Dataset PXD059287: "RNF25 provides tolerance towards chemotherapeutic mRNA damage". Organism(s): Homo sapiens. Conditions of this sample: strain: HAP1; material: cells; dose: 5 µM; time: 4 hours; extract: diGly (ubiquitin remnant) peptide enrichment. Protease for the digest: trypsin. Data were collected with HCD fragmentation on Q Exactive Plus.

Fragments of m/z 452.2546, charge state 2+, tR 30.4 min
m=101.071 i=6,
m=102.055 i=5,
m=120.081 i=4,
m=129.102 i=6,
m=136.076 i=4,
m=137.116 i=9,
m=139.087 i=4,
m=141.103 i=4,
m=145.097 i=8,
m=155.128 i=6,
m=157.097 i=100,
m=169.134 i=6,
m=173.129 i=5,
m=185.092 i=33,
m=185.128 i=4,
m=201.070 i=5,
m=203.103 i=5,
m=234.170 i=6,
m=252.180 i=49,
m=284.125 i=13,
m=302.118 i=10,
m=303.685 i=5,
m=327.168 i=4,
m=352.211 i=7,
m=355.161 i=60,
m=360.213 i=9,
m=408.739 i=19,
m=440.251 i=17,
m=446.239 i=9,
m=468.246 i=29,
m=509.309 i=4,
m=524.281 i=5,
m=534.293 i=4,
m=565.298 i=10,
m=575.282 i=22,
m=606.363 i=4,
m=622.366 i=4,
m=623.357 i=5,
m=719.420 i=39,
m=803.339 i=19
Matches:
1) SPPADAIPK(+8.01)	99%
Calculated monoisotopic mass: 902.4953 Da
Mass error: -0.7 ppm
Intensity explained: 69%
Backbone bonds with an ion: 5 of 8
Assignments: a_2 at 157.097, int PADA at 355.161, y_2 at 252.180, y_7 at 719.420, b_2 at 185.092, int PADAI at 468.246, y_8++ at 408.739, int PAD at 284.125, int PPADAI at 565.298, y_7++ at 360.213, y_1-H2O at 137.116, y_1 at 155.128, y_2-H2O at 234.170, int AI at 185.128, y_6 at 622.366